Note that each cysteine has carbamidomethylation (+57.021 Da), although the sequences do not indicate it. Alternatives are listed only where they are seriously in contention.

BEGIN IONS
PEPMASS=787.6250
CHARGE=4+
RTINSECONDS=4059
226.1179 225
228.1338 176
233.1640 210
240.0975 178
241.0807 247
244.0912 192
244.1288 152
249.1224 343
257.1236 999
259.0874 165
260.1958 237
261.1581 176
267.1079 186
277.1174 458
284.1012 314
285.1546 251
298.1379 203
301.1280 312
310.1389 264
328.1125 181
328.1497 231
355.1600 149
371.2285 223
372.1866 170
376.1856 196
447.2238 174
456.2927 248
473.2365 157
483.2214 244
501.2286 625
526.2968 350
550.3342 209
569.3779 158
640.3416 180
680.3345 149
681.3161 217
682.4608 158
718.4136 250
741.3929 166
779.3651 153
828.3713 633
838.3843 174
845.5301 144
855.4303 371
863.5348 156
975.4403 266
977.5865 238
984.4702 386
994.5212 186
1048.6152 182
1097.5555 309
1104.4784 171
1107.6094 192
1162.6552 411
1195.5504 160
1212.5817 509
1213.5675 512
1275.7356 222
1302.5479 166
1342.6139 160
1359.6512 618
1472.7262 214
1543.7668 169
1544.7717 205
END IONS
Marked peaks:
ion	m/z
y2	260.1958
y4	526.2968
y5	640.3416
y6	741.3929
y7	855.4303
y8	984.4702
y9	1097.5555
y10	1212.5817
y11	1359.6512
y11^2	680.3345
y12	1472.7262
y13	1543.7668
b2	244.1288
b4	372.1866
b5	501.2286
b8	828.3713
b9	975.4403
b10	1104.4784
y3-18	371.2285
y10-17	1195.5504
y11-17	1342.6139
b2-18	226.1179
b4-17	355.1600
b5-18	483.2214
b7-18	681.3161
b12-18	1302.5479
a5	473.2365
LF-28 internal	233.1640
EN internal	244.0912
EF-28 internal	249.1224
GQA internal	257.1236
LF internal	261.1581
HE internal	267.1079
EF internal	277.1174
VGQ internal	285.1546
AEP internal	298.1379
EPT-18 internal	310.1389
EPT internal	328.1497
LFD internal	376.1856
ALFD internal	447.2238
y13 isotope	1544.7717
Best match: DKGAEPTEFEESVGQALFDLENTNHELK
Confidence: 99%
Mods: none; Elemental formula: C136H207N35O51; Mass error: +0.9 ppm; Bonds covered: 17 of 27; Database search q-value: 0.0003; Precursor neutral mass: 3146.471 Da; Residues whose order the peaks leave open: D1-K2, G3-A4, P6-E8, E11-Q15, H25-E26, L27-K28

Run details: The sample was digested using trypsin. Fragmentation technique: HCD.